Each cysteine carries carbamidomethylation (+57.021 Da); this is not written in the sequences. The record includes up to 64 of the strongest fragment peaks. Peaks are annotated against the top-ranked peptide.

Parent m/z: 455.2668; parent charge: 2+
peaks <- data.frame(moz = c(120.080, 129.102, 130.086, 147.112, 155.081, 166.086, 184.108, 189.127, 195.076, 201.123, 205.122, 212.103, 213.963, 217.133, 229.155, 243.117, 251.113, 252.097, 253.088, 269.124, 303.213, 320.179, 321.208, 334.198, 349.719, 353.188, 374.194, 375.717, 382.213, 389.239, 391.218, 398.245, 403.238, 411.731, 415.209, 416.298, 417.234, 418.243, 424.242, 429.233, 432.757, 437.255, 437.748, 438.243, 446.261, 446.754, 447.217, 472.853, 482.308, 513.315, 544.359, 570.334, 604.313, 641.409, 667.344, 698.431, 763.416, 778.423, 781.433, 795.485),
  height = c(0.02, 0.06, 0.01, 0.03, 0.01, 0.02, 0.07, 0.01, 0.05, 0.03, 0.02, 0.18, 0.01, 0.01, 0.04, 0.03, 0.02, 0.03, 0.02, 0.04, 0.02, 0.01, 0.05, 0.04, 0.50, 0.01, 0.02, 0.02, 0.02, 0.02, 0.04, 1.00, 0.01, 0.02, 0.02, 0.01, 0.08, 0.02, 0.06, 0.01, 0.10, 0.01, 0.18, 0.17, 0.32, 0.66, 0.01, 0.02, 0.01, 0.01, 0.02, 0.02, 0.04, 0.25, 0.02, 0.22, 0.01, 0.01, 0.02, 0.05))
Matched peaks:
- y1, 147.112
- y2, 303.213
- y3, 416.298
- y4, 544.359
- y5, 641.409
- y5^2, 321.208
- y6, 698.431
- y6^2, 349.719
- y7, 795.485
- y7^2, 398.245
- b2, 212.103
- b3, 269.124
- b7, 763.416
- b7^2, 382.213
- y1-H2O, 129.102
- y1-NH3, 130.086
- b2-NH3, 195.076
- b3-H2O, 251.113
- b3-NH3, 252.097
- a2, 184.108
- prec-H2O^2, 446.261
- prec-NH3^2, 446.754
- int. PG, 155.081
Peptide: NPGPQLRK
Match probability: 99%
Formula: C39H68N14O11
Monoisotopic mass: 908.5192 Da
Precursor mass error: -0.2 ppm
Intensity explained: 75%
Bonds covered: 7 of 7
Neutral mass: 908.519 Da
Stretches of unproven order: none

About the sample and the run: Sample conditions: run type: standard. Fragmentation was done with HCD. The peptides are synthetic standards.